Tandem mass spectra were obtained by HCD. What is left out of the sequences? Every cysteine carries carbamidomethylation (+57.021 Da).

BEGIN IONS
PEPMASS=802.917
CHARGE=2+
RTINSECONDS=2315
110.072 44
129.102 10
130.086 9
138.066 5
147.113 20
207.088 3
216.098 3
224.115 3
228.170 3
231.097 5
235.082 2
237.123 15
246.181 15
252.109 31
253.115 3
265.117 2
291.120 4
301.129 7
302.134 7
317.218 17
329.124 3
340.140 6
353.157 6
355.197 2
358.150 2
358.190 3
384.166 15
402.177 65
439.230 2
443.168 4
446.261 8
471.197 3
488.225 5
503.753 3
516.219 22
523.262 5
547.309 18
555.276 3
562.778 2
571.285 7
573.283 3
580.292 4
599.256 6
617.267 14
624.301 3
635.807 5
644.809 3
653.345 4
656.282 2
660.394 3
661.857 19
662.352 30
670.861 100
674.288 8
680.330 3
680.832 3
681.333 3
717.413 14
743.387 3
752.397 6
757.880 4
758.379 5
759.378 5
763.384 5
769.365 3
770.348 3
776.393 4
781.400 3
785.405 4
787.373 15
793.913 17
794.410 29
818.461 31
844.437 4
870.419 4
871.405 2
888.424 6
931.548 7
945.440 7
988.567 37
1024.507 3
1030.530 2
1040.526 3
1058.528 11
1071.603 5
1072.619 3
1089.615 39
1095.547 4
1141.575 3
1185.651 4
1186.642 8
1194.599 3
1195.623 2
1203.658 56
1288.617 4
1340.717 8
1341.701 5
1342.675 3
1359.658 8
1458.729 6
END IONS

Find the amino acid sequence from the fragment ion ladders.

The precursor m/z of 802.917 at charge 2+ translates to a neutral mass of 1603.819 Da.

y series (read from the C-terminus; start 19.018, water plus a proton):
y1 147.113: +128.095 = K
y2 246.181: +99.068 = V
y3 317.218: +71.037 = A
y4 446.261: +129.043 = E
y5 547.309: +101.048 = T
y6 660.394: +113.085 = L/I
y7 717.413: +57.019 = G
y8 818.461: +101.048 = T
y9 931.548: +113.087 = L/I
y10 988.567: +57.019 = G
y11 1089.615: +101.048 = T
y12 1203.658: +114.043 = N
y13 1340.717: +137.059 = H
End of the y ladder to MH+: 264.11 = a gap (could be T + Y, in either order)

b series, N-terminal residue first, counted from a proton (1.007):
b2 265.117: +264.110 = a gap (could be T + Y, in either order)
b3 402.177: +137.060 = H
b4 516.219: +114.042 = N
b5 617.267: +101.048 = T
b6 674.288: +57.021 = G
b7 787.373: +113.085 = L/I
b8 888.424: +101.051 = T
b9 945.440: +57.016 = G
b10 1058.528: +113.088 = L/I
b12 1288.617: +230.089 = a gap (could be E + T, or M + V, in either order)
b13 1359.658: +71.041 = A
b14 1458.729: +99.071 = V
Step from the final b ion to the whole peptide (MH+ - H2O): 128.09 = K

The steps fix [264.110 Da]HNTGLTGLTEAVK, where a mass stands for residues that they leave open. L is written for L/I.

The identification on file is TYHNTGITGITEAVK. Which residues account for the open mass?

264.110: TY, 264.111 by calculation
The whole peptide comes to 1603.821 Da, against 1603.819 measured.

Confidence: 0.99
Peak labels: 110.072 immonium H, 129.102 y1-H2O, 130.086 y1-NH3, 147.113 y1, 216.098 internal NT, 224.115 internal HN-CO, 228.170 y2-H2O, 231.097 internal TE, 237.123 a2, 246.181 y2, 252.109 internal HN, 265.117 b2, 301.129 internal YH, 302.134 internal TEA, 317.218 y3, 353.157 internal HNT, 384.166 b3-H2O, 402.177 b3, 446.261 y4, 488.225 a4, 516.219 b4, 547.309 y5, 571.285 b11-H2O++, 580.292 b11++, 599.256 b5-H2O, 617.267 b5, 635.807 b12-H2O++, 644.809 b12++, 656.282 b6-H2O, 660.394 y6, 661.857 y13-H2O++, 662.352 y13-NH3++, 670.861 y13++, 674.288 b6, 680.330 b13++, 680.832 b13++ 13C, 681.333 b13++ 13C2, 717.413 y7, 743.387 y14-H2O++, 752.397 y14++, 759.378 a7, 769.365 b7-H2O, 770.348 b7-NH3, 787.373 b7, 793.913 precursor-H2O++, 794.410 precursor-NH3++, 818.461 y8, 888.424 b8, 931.548 y9, 945.440 b9, 988.567 y10, 1030.530 a10, 1058.528 b10, 1071.603 y11-H2O, 1089.615 y11, 1185.651 y12-H2O, 1203.658 y12, 1288.617 b12, 1340.717 y13, 1359.658 b13, 1458.729 b14